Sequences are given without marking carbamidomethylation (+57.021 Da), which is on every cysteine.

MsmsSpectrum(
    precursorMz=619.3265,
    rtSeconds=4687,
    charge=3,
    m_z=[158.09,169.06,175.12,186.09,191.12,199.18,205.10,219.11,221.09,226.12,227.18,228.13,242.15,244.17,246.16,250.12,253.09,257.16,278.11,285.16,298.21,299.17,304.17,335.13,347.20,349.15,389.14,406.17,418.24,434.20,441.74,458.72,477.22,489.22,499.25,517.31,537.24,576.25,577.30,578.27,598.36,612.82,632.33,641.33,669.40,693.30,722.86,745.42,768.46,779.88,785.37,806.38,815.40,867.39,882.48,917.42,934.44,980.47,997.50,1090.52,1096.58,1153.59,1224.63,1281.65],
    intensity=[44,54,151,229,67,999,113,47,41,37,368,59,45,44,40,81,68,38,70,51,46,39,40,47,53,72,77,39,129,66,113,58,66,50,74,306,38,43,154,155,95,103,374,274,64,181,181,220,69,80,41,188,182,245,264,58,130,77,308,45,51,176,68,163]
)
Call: LIANYGAGVDHIDVATAR
Est. probability: 99%
Molecular formula: C81H130N24O26; Monoisotopic mass: 1854.9588 Da; Cleavages seen: 16 of 17; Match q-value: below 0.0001; Protein's organism: Ruegeria pomeroyi; Measured neutral mass: 1854.958 Da; Order not shown by the fragments: none
Identified fragments: 158.09 y1-NH3; 175.12 y1; 186.09 internal AN; 199.18 a2; 221.09 internal YG; 227.18 b2; 228.13 internal AGV; 246.16 y2; 250.12 internal NY-CO; 253.09 internal DH; 278.11 internal NY; 285.16 internal GAGV; 298.21 b3; 299.17 internal IAN; 335.13 internal NYG; 347.20 y3; 349.15 internal ANY; 406.17 internal ANYG; 418.24 y4; 441.74 y8²⁺; 499.25 y9²⁺; 517.31 y5; 577.30 y11²⁺; 612.82 b12²⁺; 632.33 b6; 641.33 y13²⁺; 722.86 y14²⁺; 745.42 y7; 779.88 y15²⁺; 815.40 y16²⁺; 882.48 y8; 980.47 y9-NH3; 997.50 y9; 1096.58 y10; 1153.59 y11; 1224.63 b12; 1281.65 y13

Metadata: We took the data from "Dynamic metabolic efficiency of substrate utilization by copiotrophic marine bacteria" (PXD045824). The study's record names Alteromonas macleodii and Ruegeria pomeroyi DSS-3. The sample: strain: DSS-3; material: cells; medium: glucose + acetate. Digestion protease: trypsin. Note that the instrument was Orbitrap Fusion.